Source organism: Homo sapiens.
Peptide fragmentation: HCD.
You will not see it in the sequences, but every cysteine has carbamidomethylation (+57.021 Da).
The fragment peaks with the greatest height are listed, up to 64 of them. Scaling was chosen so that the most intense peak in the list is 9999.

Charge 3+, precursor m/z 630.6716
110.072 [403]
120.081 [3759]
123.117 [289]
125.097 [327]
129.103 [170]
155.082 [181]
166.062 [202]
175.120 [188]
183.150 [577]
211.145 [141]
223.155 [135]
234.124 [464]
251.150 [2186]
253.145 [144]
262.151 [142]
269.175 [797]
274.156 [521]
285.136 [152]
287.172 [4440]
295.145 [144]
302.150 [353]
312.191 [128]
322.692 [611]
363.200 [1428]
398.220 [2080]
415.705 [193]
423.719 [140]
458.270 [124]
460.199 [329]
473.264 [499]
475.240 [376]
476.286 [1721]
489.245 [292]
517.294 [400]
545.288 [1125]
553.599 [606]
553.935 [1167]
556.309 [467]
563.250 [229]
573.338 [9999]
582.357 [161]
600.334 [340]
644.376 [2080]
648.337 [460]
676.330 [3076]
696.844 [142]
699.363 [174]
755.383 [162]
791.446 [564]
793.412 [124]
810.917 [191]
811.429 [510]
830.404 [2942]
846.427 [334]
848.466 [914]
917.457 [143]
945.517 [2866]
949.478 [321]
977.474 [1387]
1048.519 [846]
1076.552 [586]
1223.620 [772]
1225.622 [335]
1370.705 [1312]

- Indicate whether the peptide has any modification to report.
  Yes (oxidation on M7).

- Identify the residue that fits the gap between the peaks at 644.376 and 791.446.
  Observed 147.070, residue mass 147.068, matched to phenylalanine (F).

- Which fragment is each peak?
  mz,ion
573.34,y(5)
287.17,y(5)(2+)
120.08,imm. F
945.52,y(9)
251.15,int. LH
398.22,int. LHF
644.38,y(6)
476.29,y(4)
363.20,y(3)
545.29,int. LHFF
848.47,y(8)
322.69,y(6)(2+)
183.15,int. PL-28
791.45,y(7)
473.26,y(9)(2+)
556.31,y(5)-17
110.07,imm. H
302.15,int. PGF
175.12,y(1)
155.08,int. PG
285.14,int. HF
295.15,int. FF
262.15,y(2)
211.15,int. PL
223.16,int. LH-28
312.19,int. PLT
458.27,y(4)-18

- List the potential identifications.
  PRLHFFM(+15.99)PGFAPLTSR (fairly confident, 85%)